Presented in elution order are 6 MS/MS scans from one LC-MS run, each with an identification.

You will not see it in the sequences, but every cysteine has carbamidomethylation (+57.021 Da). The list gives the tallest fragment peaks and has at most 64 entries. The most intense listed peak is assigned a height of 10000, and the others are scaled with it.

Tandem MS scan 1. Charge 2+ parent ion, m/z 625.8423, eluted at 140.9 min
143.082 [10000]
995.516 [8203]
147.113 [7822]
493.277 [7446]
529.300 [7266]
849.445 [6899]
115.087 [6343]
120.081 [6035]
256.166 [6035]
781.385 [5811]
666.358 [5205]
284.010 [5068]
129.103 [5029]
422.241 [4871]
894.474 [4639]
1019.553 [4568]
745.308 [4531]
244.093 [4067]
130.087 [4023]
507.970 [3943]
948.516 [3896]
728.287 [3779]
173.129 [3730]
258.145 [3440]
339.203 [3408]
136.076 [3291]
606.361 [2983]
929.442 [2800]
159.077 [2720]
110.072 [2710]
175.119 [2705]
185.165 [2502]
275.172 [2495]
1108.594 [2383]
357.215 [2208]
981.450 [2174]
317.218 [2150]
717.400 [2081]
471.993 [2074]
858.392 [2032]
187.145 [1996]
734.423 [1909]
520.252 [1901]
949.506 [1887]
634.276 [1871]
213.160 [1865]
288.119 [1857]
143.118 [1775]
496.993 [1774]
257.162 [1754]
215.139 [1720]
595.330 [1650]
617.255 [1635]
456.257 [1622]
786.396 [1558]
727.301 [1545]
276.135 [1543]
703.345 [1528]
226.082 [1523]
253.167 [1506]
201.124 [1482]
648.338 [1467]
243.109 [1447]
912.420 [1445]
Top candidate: [Carbamyl]-VLTLDHPDAVK - 99%
Modified residues: carbamylation on the N-terminus
Monoisotopic mass: 1249.6667 Da
Precursor error: +2.7 ppm
Organism: Homo sapiens
Precursor neutral mass: 1249.670 Da
Peak identities:
143.082 [10000] [b1]
995.516 [8203] [y9]
147.113 [7822] [y1]
493.277 [7446] [unassigned]
529.300 [7266] [y5]
849.445 [6899] [unassigned]
115.087 [6343] [a1]
120.081 [6035] [unassigned]
256.166 [6035] [b2]
781.385 [5811] [y7]
666.358 [5205] [y6]
284.010 [5068] [unassigned]
129.103 [5029] [y1-H2O]
422.241 [4871] [unassigned]
894.474 [4639] [y8]
1019.553 [4568] [unassigned]
745.308 [4531] [unassigned]
244.093 [4067] [unassigned]
130.087 [4023] [y1-NH3]
507.970 [3943] [unassigned]
948.516 [3896] [unassigned]
728.287 [3779] [unassigned]
173.129 [3730] [unassigned]
258.145 [3440] [unassigned]
339.203 [3408] [b3-H2O]
136.076 [3291] [unassigned]
606.361 [2983] [unassigned]
929.442 [2800] [unassigned]
159.077 [2720] [unassigned]
110.072 [2710] [imm H]
175.119 [2705] [unassigned]
185.165 [2502] [unassigned]
275.172 [2495] [unassigned]
1108.594 [2383] [y10]
357.215 [2208] [b3]
981.450 [2174] [unassigned]
317.218 [2150] [y3]
717.400 [2081] [unassigned]
471.993 [2074] [unassigned]
858.392 [2032] [unassigned]
187.145 [1996] [unassigned]
734.423 [1909] [unassigned]
520.252 [1901] [unassigned]
949.506 [1887] [unassigned]
634.276 [1871] [unassigned]
213.160 [1865] [unassigned]
288.119 [1857] [unassigned]
143.118 [1775] [unassigned]
496.993 [1774] [unassigned]
257.162 [1754] [unassigned]
215.139 [1720] [unassigned]
595.330 [1650] [unassigned]
617.255 [1635] [unassigned]
456.257 [1622] [unassigned]
786.396 [1558] [unassigned]
727.301 [1545] [unassigned]
276.135 [1543] [unassigned]
703.345 [1528] [unassigned]
226.082 [1523] [unassigned]
253.167 [1506] [unassigned]
201.124 [1482] [unassigned]
648.338 [1467] [unassigned]
243.109 [1447] [unassigned]
912.420 [1445] [unassigned]
Probably mixed in: TGESQNQLAVDQIAFQK/3 at m/z 626.32, with 159.077 = b2; 275.172 = y2; 288.119 = b3; 422.241 = y3; 493.277 = y4; 606.361 = y5; 617.255 = b6; 734.423 = y6; 745.308 = b7; 849.445 = y7; 858.392 = b8; 948.516 = y8; 1019.553 = y9

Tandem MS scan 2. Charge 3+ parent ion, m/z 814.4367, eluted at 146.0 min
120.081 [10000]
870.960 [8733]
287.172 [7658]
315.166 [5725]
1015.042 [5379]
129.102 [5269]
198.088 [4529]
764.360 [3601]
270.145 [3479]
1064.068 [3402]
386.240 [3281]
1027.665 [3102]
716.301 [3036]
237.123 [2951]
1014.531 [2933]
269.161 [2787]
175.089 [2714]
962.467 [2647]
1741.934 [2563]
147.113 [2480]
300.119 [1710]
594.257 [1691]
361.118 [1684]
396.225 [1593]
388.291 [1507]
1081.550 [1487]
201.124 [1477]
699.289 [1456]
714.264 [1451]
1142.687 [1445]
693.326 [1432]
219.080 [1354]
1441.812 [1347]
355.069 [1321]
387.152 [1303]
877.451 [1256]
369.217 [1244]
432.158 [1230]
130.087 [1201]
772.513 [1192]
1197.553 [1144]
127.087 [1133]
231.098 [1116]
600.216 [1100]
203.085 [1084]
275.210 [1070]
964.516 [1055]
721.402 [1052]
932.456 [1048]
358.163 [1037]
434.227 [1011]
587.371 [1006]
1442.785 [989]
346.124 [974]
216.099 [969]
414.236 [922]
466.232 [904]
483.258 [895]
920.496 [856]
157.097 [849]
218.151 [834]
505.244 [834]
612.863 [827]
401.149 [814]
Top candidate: GTGVVTSVPSDSPDDIAALRDLKK - 99%
Modified residues: none
Monoisotopic mass: 2440.2809 Da
Precursor error: +3.0 ppm
Organism: Homo sapiens
Precursor neutral mass: 2440.288 Da
Peak identities:
120.081 [10000] [unassigned]
870.960 [8733] [y16 2+]
287.172 [7658] [a4]
315.166 [5725] [b4]
1015.042 [5379] [y19 2+ isotope]
129.102 [5269] [y1-H2O]
198.088 [4529] [b3-H2O]
764.360 [3601] [unassigned]
270.145 [3479] [unassigned]
1064.068 [3402] [y20 2+]
386.240 [3281] [a5]
1027.665 [3102] [y9]
716.301 [3036] [unassigned]
237.123 [2951] [unassigned]
1014.531 [2933] [y19 2+]
269.161 [2787] [unassigned]
175.089 [2714] [unassigned]
962.467 [2647] [unassigned]
1741.934 [2563] [unassigned]
147.113 [2480] [y1]
300.119 [1710] [int(PSD)]
594.257 [1691] [unassigned]
361.118 [1684] [unassigned]
396.225 [1593] [b5-H2O]
388.291 [1507] [y3]
1081.550 [1487] [unassigned]
201.124 [1477] [unassigned]
699.289 [1456] [unassigned]
714.264 [1451] [unassigned]
1142.687 [1445] [y10]
693.326 [1432] [unassigned]
219.080 [1354] [unassigned]
1441.812 [1347] [y13]
355.069 [1321] [unassigned]
387.152 [1303] [int(PSDS)]
877.451 [1256] [unassigned]
369.217 [1244] [unassigned]
432.158 [1230] [unassigned]
130.087 [1201] [y1-NH3]
772.513 [1192] [y6]
1197.553 [1144] [unassigned]
127.087 [1133] [unassigned]
231.098 [1116] [unassigned]
600.216 [1100] [unassigned]
203.085 [1084] [unassigned]
275.210 [1070] [y2]
964.516 [1055] [unassigned]
721.402 [1052] [y13 2+]
932.456 [1048] [unassigned]
358.163 [1037] [unassigned]
434.227 [1011] [unassigned]
587.371 [1006] [unassigned]
1442.785 [989] [unassigned]
346.124 [974] [unassigned]
216.099 [969] [b3]
414.236 [922] [b5]
466.232 [904] [unassigned]
483.258 [895] [unassigned]
920.496 [856] [y17 2+]
157.097 [849] [unassigned]
218.151 [834] [unassigned]
505.244 [834] [unassigned]
612.863 [827] [unassigned]
401.149 [814] [unassigned]

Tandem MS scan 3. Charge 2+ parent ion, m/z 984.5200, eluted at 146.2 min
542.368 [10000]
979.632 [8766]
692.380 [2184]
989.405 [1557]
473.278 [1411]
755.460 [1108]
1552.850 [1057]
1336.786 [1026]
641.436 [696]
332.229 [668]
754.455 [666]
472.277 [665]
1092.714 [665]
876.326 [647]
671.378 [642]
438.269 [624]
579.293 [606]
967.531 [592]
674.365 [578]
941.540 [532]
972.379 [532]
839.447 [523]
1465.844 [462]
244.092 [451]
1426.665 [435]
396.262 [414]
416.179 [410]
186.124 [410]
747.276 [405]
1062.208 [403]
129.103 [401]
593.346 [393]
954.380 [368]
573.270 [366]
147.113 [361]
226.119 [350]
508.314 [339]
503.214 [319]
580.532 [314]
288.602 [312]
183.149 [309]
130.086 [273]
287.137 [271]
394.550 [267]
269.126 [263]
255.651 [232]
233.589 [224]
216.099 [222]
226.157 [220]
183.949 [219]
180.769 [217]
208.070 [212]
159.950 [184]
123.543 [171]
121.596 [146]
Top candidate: ATNESEDEIPQLVPIGKK - 99%
Modified residues: none
Monoisotopic mass: 1967.0211 Da
Precursor error: +2.2 ppm
Organism: Homo sapiens
Precursor neutral mass: 1967.025 Da
Peak identities:
542.368 [10000] [y5]
979.632 [8766] [y9]
692.380 [2184] [unassigned]
989.405 [1557] [b9]
473.278 [1411] [unassigned]
755.460 [1108] [unassigned]
1552.850 [1057] [y14]
1336.786 [1026] [y12]
641.436 [696] [y6]
332.229 [668] [y3]
754.455 [666] [unassigned]
472.277 [665] [unassigned]
1092.714 [665] [y10]
876.326 [647] [b8]
671.378 [642] [unassigned]
438.269 [624] [int(PQLV)]
579.293 [606] [unassigned]
967.531 [592] [unassigned]
674.365 [578] [unassigned]
941.540 [532] [unassigned]
972.379 [532] [b9-NH3]
839.447 [523] [unassigned]
1465.844 [462] [y13]
244.092 [451] [int(NE)]
1426.665 [435] [b13]
396.262 [414] [int(PIGK)]
416.179 [410] [b4]
186.124 [410] [int(GK)]
747.276 [405] [b7]
1062.208 [403] [unassigned]
129.103 [401] [y1-H2O]
593.346 [393] [unassigned]
954.380 [368] [unassigned]
573.270 [366] [unassigned]
147.113 [361] [y1]
226.119 [350] [int(PQ)]
508.314 [339] [unassigned]
503.214 [319] [b5]
580.532 [314] [unassigned]
288.602 [312] [unassigned]
183.149 [309] [unassigned]
130.086 [273] [y1-NH3]
287.137 [271] [b3]
394.550 [267] [unassigned]
269.126 [263] [b3-H2O]
255.651 [232] [unassigned]
233.589 [224] [unassigned]
216.099 [222] [int(TN)]
226.157 [220] [unassigned]
183.949 [219] [unassigned]
180.769 [217] [unassigned]
208.070 [212] [unassigned]
159.950 [184] [unassigned]
123.543 [171] [unassigned]
121.596 [146] [unassigned]

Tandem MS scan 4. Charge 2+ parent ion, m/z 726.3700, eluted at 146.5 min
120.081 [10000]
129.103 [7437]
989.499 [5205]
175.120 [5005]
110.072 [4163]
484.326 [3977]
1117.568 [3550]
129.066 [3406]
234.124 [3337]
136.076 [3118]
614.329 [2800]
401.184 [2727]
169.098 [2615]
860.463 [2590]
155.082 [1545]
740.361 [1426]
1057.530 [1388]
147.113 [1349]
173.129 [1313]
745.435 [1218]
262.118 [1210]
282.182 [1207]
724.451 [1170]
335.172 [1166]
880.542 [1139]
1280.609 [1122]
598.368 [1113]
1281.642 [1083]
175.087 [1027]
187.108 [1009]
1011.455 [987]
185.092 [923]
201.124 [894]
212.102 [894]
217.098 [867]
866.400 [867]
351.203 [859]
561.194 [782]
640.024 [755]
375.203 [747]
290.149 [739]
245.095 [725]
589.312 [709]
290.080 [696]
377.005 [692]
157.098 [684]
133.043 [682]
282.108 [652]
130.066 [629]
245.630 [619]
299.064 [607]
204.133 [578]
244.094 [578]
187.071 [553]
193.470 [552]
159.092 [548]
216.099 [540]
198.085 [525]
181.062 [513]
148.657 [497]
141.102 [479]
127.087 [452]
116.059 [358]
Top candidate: [Carbamyl]-KYQEDFNPLVR - 99%
Modified residues: carbamylation on the N-terminus
Monoisotopic mass: 1450.7205 Da
Precursor error: +3.4 ppm
Organism: Homo sapiens
Precursor neutral mass: 1450.725 Da
Peak identities:
120.081 [10000] [imm F]
129.103 [7437] [unassigned]
989.499 [5205] [y8]
175.120 [5005] [y1]
110.072 [4163] [unassigned]
484.326 [3977] [y4]
1117.568 [3550] [y9]
129.066 [3406] [unassigned]
234.124 [3337] [unassigned]
136.076 [3118] [imm Y]
614.329 [2800] [unassigned]
401.184 [2727] [unassigned]
169.098 [2615] [unassigned]
860.463 [2590] [y7]
155.082 [1545] [unassigned]
740.361 [1426] [unassigned]
1057.530 [1388] [unassigned]
147.113 [1349] [unassigned]
173.129 [1313] [unassigned]
745.435 [1218] [y6]
262.118 [1210] [unassigned]
282.182 [1207] [unassigned]
724.451 [1170] [unassigned]
335.172 [1166] [b2]
880.542 [1139] [unassigned]
1280.609 [1122] [y10]
598.368 [1113] [y5]
1281.642 [1083] [unassigned]
175.087 [1027] [unassigned]
187.108 [1009] [unassigned]
1011.455 [987] [unassigned]
185.092 [923] [unassigned]
201.124 [894] [unassigned]
212.102 [894] [unassigned]
217.098 [867] [unassigned]
866.400 [867] [unassigned]
351.203 [859] [unassigned]
561.194 [782] [unassigned]
640.024 [755] [unassigned]
375.203 [747] [unassigned]
290.149 [739] [unassigned]
245.095 [725] [unassigned]
589.312 [709] [unassigned]
290.080 [696] [unassigned]
377.005 [692] [unassigned]
157.098 [684] [unassigned]
133.043 [682] [unassigned]
282.108 [652] [unassigned]
130.066 [629] [unassigned]
245.630 [619] [unassigned]
299.064 [607] [unassigned]
204.133 [578] [unassigned]
244.094 [578] [unassigned]
187.071 [553] [unassigned]
193.470 [552] [unassigned]
159.092 [548] [unassigned]
216.099 [540] [unassigned]
198.085 [525] [unassigned]
181.062 [513] [unassigned]
148.657 [497] [unassigned]
141.102 [479] [unassigned]
127.087 [452] [unassigned]
116.059 [358] [unassigned]

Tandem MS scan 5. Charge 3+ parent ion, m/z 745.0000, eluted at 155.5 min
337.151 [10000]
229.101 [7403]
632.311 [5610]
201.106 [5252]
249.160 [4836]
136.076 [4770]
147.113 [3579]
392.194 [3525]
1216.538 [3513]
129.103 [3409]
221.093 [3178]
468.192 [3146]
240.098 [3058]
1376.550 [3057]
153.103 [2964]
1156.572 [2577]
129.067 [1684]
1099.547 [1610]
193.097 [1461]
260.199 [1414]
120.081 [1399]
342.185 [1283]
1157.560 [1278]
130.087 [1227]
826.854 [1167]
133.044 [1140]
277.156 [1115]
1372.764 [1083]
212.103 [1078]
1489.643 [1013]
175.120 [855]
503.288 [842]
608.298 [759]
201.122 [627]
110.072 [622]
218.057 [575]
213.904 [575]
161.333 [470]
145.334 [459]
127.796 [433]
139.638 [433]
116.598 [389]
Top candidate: [Gln->pyro-Glu]-QQPMIYICGECHTENEIK - 99%
Modified residues: cyclisation to pyroglutamate on the N-terminus
Monoisotopic mass: 2231.9650 Da
Precursor error: +5.9 ppm
Organism: Homo sapiens
Precursor neutral mass: 2231.978 Da
Peak identities:
337.151 [10000] [b3]
229.101 [7403] [int(PM)]
632.311 [5610] [unassigned]
201.106 [5252] [int(PM-CO)]
249.160 [4836] [int(IY-CO)]
136.076 [4770] [imm Y]
147.113 [3579] [y1]
392.194 [3525] [unassigned]
1216.538 [3513] [y10]
129.103 [3409] [y1-H2O]
221.093 [3178] [unassigned]
468.192 [3146] [b4]
240.098 [3058] [b2]
1376.550 [3057] [y11]
153.103 [2964] [unassigned]
1156.572 [2577] [unassigned]
129.067 [1684] [unassigned]
1099.547 [1610] [unassigned]
193.097 [1461] [unassigned]
260.199 [1414] [y2]
120.081 [1399] [unassigned]
342.185 [1283] [int(PMI)]
1157.560 [1278] [unassigned]
130.087 [1227] [y1-NH3]
826.854 [1167] [y13 2+]
133.044 [1140] [imm C(cam)]
277.156 [1115] [int(IY)]
1372.764 [1083] [unassigned]
212.103 [1078] [a2]
1489.643 [1013] [y12]
175.120 [855] [unassigned]
503.288 [842] [y4]
608.298 [759] [unassigned]
201.122 [627] [unassigned]
110.072 [622] [imm H]
218.057 [575] [unassigned]
213.904 [575] [unassigned]
161.333 [470] [unassigned]
145.334 [459] [unassigned]
127.796 [433] [unassigned]
139.638 [433] [unassigned]
116.598 [389] [unassigned]

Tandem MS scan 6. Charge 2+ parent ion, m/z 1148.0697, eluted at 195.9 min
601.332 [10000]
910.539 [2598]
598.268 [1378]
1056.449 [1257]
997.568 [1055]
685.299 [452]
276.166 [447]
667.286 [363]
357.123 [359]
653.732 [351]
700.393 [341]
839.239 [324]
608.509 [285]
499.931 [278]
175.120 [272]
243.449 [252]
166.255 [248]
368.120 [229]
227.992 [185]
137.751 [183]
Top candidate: [Gln->pyro-Glu]-QLMNQSQNEELSPLVPVETR - 90%
Modified residues: cyclisation to pyroglutamate on the N-terminus
Monoisotopic mass: 2294.1213 Da
Precursor error: +1.6 ppm
Organism: Homo sapiens
Precursor neutral mass: 2294.125 Da
Peak identities:
601.332 [10000] [y5]
910.539 [2598] [y8]
598.268 [1378] [b5]
1056.449 [1257] [b9]
997.568 [1055] [y9]
685.299 [452] [b6]
276.166 [447] [y2]
667.286 [363] [b6-H2O]
357.123 [359] [unassigned]
653.732 [351] [unassigned]
700.393 [341] [y6]
839.239 [324] [unassigned]
608.509 [285] [unassigned]
499.931 [278] [unassigned]
175.120 [272] [y1]
243.449 [252] [unassigned]
166.255 [248] [unassigned]
368.120 [229] [unassigned]
227.992 [185] [unassigned]
137.751 [183] [unassigned]

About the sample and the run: The sample was obtained from Homo sapiens. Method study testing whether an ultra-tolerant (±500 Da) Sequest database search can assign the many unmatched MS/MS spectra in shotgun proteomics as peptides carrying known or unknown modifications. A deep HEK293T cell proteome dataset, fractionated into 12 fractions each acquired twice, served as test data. The sample: strain: HEK293T; material: cells; method: Q Exactive, data-dependent MS/MS. The sample was digested using trypsin. Dissociation method: HCD.